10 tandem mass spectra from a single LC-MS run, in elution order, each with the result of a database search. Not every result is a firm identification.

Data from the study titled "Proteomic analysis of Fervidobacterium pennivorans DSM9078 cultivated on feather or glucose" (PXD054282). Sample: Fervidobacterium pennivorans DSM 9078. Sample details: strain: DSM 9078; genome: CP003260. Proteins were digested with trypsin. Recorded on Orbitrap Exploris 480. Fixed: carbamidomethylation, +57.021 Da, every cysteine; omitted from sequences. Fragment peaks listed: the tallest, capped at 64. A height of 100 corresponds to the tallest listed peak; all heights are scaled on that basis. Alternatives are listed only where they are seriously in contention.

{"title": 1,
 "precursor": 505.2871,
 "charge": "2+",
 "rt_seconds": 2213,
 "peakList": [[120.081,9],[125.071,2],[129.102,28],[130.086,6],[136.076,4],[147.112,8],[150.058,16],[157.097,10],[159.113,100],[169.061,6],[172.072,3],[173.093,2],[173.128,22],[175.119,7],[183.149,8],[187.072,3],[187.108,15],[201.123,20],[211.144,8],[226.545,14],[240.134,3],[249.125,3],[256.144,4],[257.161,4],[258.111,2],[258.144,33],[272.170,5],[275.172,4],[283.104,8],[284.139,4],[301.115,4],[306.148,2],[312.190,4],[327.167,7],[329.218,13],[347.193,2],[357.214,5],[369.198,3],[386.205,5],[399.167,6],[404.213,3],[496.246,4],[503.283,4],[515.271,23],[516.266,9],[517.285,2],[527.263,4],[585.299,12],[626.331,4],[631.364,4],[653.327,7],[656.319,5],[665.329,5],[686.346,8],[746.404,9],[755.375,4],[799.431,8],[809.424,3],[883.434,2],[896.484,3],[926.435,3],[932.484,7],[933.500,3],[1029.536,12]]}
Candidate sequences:
1. IPLTPSEPR: high, 90%
Identified fragments: 585.299 is y5; 211.144 is b2; 686.346 is y6; 799.431 is y7; 183.149 is a2; 175.119 is y1; 272.170 is y2; 896.484 is y8

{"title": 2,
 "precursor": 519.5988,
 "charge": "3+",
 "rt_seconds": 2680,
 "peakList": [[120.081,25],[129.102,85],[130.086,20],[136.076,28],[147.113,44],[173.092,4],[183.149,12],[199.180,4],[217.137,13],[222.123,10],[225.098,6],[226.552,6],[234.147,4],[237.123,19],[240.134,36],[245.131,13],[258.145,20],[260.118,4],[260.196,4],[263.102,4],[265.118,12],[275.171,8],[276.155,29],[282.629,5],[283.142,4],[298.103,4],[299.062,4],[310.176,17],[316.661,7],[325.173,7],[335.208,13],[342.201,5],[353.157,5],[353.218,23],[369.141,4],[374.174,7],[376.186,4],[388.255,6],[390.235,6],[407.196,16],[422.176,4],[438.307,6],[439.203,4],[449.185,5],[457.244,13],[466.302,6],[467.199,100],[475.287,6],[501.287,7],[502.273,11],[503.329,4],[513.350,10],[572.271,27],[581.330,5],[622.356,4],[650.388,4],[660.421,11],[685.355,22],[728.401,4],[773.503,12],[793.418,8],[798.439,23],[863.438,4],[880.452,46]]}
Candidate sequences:
1. HSGANPISGNFSLGAK: very high, 99%
Identified fragments: 467.199 is b5; 129.102 is y1-H2O; 880.452 is y9; 147.113 is y1; 120.081 is imm F; 130.086 is y1-NH3; 258.145 is y3-NH3; 275.171 is y3; 793.418 is y8; 374.174 is b8-NH3^2+; 475.287 is y5; 225.098 is b2; 388.255 is y4; 282.629 is b6^2+; 353.157 is b4; 449.185 is b5-H2O; 622.356 is y6; 439.203 is a5; 283.142 is internal ANP

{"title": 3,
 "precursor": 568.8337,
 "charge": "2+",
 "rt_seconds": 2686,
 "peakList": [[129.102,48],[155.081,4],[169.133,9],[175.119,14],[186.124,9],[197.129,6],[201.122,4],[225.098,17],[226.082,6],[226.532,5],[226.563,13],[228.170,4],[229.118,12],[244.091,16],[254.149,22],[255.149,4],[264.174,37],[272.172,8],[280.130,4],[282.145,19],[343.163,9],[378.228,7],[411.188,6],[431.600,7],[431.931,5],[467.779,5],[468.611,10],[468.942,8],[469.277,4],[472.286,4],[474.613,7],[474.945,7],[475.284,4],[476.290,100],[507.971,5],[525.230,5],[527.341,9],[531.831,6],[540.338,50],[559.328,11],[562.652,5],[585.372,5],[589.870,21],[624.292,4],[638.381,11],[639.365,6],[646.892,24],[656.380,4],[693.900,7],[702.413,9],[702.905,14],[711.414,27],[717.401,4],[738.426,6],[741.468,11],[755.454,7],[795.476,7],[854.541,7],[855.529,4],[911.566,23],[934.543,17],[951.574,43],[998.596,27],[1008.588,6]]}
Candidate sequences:
1. HSGLGVISPLR with an M+1 precursor: high, 90%
Identified fragments: 998.596 is y10; 911.566 is y9; 225.098 is b2; 175.119 is y1; 559.328 is precursor-H2O^2+; 741.468 is y7; 854.541 is y8; 585.372 is y5; 472.286 is y4

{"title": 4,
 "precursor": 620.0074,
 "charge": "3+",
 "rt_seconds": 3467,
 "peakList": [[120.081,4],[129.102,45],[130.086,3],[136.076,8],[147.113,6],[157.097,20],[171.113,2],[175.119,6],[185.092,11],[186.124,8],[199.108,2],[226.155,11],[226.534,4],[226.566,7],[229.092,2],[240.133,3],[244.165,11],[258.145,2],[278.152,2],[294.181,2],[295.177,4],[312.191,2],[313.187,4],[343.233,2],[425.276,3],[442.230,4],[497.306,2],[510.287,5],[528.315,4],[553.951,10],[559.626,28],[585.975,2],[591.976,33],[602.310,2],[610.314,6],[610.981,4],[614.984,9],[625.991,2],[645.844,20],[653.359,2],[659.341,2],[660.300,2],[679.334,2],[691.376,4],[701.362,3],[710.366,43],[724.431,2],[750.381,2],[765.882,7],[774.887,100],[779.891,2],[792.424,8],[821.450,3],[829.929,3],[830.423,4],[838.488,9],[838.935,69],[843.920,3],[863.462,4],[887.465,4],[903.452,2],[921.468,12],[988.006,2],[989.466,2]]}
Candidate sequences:
1. GKPTLINNVETYANVPK: high, 90%
Identified fragments: 129.102 is y1-H2O; 921.468 is y8; 244.165 is y2; 226.155 is y2-H2O; 838.488 is b8; 186.124 is b2; 136.076 is imm Y; 792.424 is y7; 147.113 is y1; 528.315 is y5; 691.376 is y6; 701.362 is b13^2+; 821.450 is b8-NH3; 130.086 is y1-NH3; 343.233 is y3; 903.452 is y8-H2O; 724.431 is b7; 497.306 is b5

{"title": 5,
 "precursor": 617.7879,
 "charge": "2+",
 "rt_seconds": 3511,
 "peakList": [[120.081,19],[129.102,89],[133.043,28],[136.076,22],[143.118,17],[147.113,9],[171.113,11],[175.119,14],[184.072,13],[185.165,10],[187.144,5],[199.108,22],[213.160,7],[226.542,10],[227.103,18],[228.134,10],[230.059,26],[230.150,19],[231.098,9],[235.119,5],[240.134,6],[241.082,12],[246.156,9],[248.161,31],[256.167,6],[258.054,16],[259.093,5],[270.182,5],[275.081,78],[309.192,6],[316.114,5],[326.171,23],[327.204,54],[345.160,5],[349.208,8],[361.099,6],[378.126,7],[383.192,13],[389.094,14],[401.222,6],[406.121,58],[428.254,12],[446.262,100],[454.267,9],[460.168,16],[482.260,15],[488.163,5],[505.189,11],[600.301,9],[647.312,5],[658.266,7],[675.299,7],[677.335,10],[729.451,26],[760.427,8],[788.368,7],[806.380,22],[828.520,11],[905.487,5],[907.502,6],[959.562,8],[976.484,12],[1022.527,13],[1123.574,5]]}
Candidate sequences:
1. EEGIENVW[Dioxidation]AR: low, 40%
2. other: low, 60%
Identified fragments: 806.380 is y6; 175.119 is y1; 241.082 is b2-H2O; 976.484 is y8; 677.335 is y5; 231.098 is a2; 246.156 is y2; 788.368 is y6-H2O; 316.114 is b3; 259.093 is b2

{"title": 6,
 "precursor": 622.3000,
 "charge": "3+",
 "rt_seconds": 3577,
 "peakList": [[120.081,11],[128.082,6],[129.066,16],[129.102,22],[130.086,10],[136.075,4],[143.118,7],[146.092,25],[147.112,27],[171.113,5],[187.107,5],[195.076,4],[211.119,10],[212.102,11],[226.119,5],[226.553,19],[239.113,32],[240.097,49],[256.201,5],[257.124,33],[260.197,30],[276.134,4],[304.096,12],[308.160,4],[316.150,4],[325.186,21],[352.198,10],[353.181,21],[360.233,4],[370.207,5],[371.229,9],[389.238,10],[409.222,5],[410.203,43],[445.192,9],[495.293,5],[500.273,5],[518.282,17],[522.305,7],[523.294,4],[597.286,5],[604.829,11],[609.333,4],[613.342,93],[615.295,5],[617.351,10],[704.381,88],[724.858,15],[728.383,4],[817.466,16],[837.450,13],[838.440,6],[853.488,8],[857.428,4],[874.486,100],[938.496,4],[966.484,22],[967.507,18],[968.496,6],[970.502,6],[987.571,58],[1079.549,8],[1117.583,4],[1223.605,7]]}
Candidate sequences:
1. DGMIPQSGQEFSLN[Deamidated]GKR: very low, 20%
2. DGMIPQSGQ[Deamidated]EFSLNGKR: very low, 5%
3. other: moderate, 75%
Identified fragments, taking the likeliest candidate: 724.858 is y13^2+; 304.096 is b3; 120.081 is imm F; 1079.549 is y9; 1223.605 is y11; 360.233 is y3

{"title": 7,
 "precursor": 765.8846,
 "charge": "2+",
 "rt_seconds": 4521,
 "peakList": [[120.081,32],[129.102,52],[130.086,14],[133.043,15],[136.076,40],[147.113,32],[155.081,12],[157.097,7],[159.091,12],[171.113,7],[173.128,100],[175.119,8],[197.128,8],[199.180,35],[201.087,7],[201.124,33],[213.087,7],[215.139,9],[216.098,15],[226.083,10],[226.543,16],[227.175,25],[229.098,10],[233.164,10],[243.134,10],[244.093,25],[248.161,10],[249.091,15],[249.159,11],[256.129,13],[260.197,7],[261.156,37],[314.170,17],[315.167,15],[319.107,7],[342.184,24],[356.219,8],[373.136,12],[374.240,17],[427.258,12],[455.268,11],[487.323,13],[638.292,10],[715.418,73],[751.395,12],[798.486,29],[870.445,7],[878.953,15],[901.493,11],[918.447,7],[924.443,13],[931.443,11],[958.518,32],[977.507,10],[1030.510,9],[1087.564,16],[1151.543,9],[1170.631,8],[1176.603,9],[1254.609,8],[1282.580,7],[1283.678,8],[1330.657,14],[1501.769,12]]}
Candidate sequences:
1. TVNEEGWPMLINK: very high, 99%
Identified fragments: 173.128 is a2; 715.418 is y6; 129.102 is y1-H2O; 261.156 is y2; 201.124 is b2; 147.113 is y1; 958.518 is y8; 342.184 is internal PML; 374.240 is y3; 1087.564 is y9; 315.167 is b3; 1330.657 is y11; 130.086 is y1-NH3; 487.323 is y4; 159.091 is imm W; 373.136 is internal NEE; 901.493 is y7; 455.268 is internal PMLI

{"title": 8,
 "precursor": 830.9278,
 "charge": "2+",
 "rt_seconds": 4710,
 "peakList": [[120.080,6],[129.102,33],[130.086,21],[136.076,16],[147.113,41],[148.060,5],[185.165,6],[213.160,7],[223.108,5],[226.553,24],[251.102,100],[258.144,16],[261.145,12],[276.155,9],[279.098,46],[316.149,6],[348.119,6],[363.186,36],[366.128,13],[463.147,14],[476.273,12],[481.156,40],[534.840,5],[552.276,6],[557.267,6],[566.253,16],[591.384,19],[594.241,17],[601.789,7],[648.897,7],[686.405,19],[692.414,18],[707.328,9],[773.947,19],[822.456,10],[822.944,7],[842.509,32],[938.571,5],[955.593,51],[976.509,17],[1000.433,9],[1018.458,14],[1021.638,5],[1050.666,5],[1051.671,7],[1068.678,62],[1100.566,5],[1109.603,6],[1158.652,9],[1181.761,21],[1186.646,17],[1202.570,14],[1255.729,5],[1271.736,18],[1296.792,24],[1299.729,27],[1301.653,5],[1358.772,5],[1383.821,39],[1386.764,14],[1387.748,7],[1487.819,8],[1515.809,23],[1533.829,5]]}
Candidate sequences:
1. AMLEKGDADSIAVVLE: low, 60%
2. other: low, 40%
Identified fragments: 1202.570 is b12; 1018.458 is b10; 261.145 is y2; 1000.433 is b10-H2O; 601.789 is b12^2+; 557.267 is b11-H2O^2+; 148.060 is y1; 1301.653 is b13

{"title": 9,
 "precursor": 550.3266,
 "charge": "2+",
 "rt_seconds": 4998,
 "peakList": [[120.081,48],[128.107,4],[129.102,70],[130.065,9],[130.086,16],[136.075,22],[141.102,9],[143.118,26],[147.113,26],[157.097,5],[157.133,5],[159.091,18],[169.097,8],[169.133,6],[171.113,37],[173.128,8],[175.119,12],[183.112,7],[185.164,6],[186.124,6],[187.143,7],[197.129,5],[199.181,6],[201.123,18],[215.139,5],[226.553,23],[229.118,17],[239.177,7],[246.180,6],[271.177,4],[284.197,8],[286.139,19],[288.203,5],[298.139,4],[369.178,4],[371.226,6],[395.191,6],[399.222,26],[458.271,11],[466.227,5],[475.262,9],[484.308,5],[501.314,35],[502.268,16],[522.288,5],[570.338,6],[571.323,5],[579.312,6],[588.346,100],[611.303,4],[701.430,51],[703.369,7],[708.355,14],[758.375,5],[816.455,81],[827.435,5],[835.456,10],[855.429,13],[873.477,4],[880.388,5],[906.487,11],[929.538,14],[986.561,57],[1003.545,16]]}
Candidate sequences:
1. LGLDLSGGVRL: very high, 99%
Identified fragments: 588.346 is y6; 816.455 is y8; 129.102 is internal GV-CO; 986.561 is y10; 701.430 is y7; 171.113 is b2; 501.314 is y5; 399.222 is b4; 143.118 is a2; 286.139 is internal GLD; 201.123 is internal LS; 229.118 is internal LD; 929.538 is y9; 173.128 is internal LS-CO; 284.197 is b3; 183.112 is internal LS-H2O; 570.338 is y6-H2O; 371.226 is a4; 288.203 is y2; 571.323 is y6-NH3; 157.097 is internal GV; 271.177 is y2-NH3

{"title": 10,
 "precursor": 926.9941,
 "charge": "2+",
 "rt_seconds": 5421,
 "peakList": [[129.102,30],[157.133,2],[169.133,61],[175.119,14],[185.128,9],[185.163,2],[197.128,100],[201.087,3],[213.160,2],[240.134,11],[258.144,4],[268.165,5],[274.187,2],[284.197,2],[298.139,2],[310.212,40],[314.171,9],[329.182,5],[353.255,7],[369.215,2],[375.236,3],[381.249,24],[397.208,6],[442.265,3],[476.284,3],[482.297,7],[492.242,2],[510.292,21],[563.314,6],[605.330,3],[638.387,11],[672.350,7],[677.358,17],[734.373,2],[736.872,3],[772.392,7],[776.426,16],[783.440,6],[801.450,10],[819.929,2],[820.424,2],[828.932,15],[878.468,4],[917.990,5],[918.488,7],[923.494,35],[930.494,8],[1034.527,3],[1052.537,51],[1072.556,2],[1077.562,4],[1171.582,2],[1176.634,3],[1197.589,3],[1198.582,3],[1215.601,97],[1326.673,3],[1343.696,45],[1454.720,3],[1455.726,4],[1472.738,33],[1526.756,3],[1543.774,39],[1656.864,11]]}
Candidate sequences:
1. PVIAEKYEFVNSTTVR: very high, 99%
Identified fragments: 197.128 is b2; 1215.601 is y10; 169.133 is a2; 1052.537 is y9; 1343.696 is y11; 310.212 is b3; 1543.774 is y13; 923.494 is y8; 1472.738 is y12; 381.249 is b4; 510.292 is b5; 677.358 is y6; 776.426 is y7; 828.932 is y14^2+; 175.119 is y1; 1656.864 is y14; 638.387 is b6; 240.134 is internal EK-H2O; 801.450 is b7; 314.171 is internal IAE; 185.128 is internal IA; 930.494 is b8; 482.297 is a5; 918.488 is precursor-NH3^2+; 772.392 is y13^2+; 672.350 is y11^2+; 353.255 is a4; 783.440 is b7-H2O; 563.314 is y5; 917.990 is precursor-H2O^2+; 329.182 is internal AEK; 878.468 is y15^2+; 258.144 is internal EK; 1077.562 is b9; 1455.726 is y12-H2O iso1; 1526.756 is y13-NH3; 1034.527 is y9-H2O; 476.284 is y4; 736.872 is y12^2+; 1198.582 is y10-NH3; 1176.634 is b10; 1454.720 is y12-H2O; 442.265 is internal IAEK; 1326.673 is y11-NH3; 201.087 is internal AE; 375.236 is y3; 1197.589 is y10-H2O; 157.133 is internal IA-CO; 213.160 is internal VI; 820.424 is y14-NH3^2+; 185.163 is internal VI-CO; 492.242 is internal AEKY; 274.187 is y2; 284.197 is internal VIA; 819.929 is y14-H2O^2+